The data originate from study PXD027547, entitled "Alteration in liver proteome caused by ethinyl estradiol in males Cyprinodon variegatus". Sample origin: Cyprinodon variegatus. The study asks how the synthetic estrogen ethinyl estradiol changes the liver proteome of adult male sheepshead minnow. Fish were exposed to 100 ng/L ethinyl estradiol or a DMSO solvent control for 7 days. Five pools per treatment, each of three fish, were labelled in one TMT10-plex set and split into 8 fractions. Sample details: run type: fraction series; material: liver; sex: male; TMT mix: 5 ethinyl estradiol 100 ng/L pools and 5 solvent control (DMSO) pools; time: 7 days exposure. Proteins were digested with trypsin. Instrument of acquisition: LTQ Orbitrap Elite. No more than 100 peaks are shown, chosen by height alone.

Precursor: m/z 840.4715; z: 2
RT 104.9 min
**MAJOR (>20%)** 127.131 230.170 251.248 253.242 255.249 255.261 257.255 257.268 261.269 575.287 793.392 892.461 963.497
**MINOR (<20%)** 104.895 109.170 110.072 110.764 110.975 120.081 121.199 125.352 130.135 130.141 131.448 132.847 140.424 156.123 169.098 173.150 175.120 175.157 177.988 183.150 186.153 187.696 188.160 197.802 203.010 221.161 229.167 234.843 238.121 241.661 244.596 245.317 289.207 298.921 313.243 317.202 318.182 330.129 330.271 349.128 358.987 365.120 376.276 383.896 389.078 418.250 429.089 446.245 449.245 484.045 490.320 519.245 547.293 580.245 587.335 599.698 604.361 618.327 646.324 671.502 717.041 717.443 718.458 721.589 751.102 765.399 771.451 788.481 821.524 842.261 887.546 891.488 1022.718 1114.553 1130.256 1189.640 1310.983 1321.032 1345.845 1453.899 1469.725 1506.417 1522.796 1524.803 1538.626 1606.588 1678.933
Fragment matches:
Imm-F 120.081
tag reporter 127.131
tag reporter 130.135
tag reporter 130.141
tag ion 230.170
a1+ 289.207
b1+ 317.202
int. AFV 318.182
int. EEA 330.129
y1+ 376.276
a2+ 418.250
b2+ 446.245
y2+ 490.320
a3+ 547.293
b3+ 575.287
y3-NH3+ 587.335
y3+ 604.361
a4+ 618.327
b4+ 646.324
y4+ 717.443
a5+ 765.399
y5-NH3+ 771.451
y5+ 788.481
b5+ 793.392
y6+ 887.546
b6+ 892.461
b7+ 963.497
Candidates:
- (+229.16)-SEEAFVAINNK(+229.16), probability 0.99
Modifications: a TMT 6/10/11-plex tag on the N-terminus and a TMT 6/10/11-plex tag on K11
Chemical formula: C69[13C]8H124N16[15N]2O23
Precursor mass error: -0.7 ppm
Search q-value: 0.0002
Neutral mass: 1678.928 Da